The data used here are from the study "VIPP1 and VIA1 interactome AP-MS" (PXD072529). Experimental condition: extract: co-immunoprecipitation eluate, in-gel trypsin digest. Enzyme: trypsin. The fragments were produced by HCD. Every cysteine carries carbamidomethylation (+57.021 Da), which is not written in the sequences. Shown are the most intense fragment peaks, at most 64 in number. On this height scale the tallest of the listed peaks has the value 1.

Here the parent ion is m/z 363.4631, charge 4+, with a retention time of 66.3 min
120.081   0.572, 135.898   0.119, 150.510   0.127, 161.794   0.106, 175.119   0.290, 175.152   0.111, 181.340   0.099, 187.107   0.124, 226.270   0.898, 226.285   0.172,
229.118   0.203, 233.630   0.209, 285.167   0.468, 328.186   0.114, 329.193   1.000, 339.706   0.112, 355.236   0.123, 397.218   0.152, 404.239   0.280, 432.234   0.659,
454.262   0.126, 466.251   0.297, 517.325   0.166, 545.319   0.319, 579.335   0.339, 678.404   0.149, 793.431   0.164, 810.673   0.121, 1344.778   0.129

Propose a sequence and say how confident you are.
1) RQFIIDVLHPGR, firm

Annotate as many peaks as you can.
  120.081 immonium F
  175.119 y1
  229.118 ID internal
  233.630 y4^2+
  285.167 b2
  328.186 IDV internal
  329.193 y3
  339.706 y6^2+
  397.218 y7^2+
  404.239 a3
  432.234 b3
  466.251 y4
  517.325 a4
  545.319 b4
  579.335 y5
  678.404 y6
  793.431 y7

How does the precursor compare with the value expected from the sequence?
The calculated value is m/z 363.4624, and the resulting error is +1.9 ppm.

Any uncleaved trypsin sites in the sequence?
Missed cleavage count: 1; located after R1.

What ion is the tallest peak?
The signal at m/z 329.193 corresponds to y3, namely the last 3 residues (PGR), charge 1+.

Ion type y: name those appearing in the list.
y1, y3, y4, y5, y6 and y7.